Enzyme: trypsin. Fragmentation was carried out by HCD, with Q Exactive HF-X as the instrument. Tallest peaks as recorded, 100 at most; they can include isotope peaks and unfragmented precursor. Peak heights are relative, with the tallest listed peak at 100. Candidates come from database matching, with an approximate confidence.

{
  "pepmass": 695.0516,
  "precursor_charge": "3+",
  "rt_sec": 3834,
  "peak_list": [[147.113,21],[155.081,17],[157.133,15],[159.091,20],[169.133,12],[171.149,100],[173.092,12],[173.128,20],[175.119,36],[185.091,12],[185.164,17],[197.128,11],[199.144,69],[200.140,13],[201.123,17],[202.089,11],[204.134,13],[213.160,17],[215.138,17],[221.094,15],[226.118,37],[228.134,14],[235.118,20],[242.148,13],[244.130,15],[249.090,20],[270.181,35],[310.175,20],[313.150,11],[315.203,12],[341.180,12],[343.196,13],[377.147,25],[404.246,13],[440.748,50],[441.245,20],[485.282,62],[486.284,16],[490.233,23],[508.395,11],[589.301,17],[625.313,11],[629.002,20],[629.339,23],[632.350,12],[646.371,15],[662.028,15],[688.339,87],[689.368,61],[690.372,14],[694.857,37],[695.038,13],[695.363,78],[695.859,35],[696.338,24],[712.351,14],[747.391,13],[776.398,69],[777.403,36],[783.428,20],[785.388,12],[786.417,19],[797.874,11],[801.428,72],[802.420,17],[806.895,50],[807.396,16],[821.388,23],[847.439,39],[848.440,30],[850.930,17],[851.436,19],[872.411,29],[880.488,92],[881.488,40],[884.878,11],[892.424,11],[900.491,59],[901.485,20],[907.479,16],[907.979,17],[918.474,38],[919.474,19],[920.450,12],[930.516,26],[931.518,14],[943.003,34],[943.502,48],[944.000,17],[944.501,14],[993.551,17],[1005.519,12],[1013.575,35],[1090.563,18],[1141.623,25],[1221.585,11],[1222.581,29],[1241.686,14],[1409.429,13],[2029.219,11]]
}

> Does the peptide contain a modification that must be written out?
Negative.

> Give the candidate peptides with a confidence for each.
VVALESDKTFIPHLESLGK, near certain, 99%

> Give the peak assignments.
171.149 a2, 880.488 y8, 199.144 b2, 689.368 precursor-NH3+++, 440.748 y8++, 943.502 b9, 881.488 y8 isotope, 270.181 b3, 943.003 y17++, 629.339 y17+++ isotope, 147.113 y1, 783.428 y7, 629.002 y17+++, 851.436 y15++ isotope, 786.417 y14++, 1090.563 b10, 907.979 y16++ isotope, 850.930 y15++, 993.551 y9, 907.479 y16++, 646.371 y6, 662.028 y18+++, 1241.686 y11, 944.501 b9 isotope, 404.246 y4, 204.134 y2
Probable second peptide in the scan: ATAVMPDGQFKDISLSDYK, charge 3, m/z 696.01; its peaks: 173.092 b2, 244.130 b3, 310.175 y2, 343.196 b4, 625.313 y5, 712.351 y6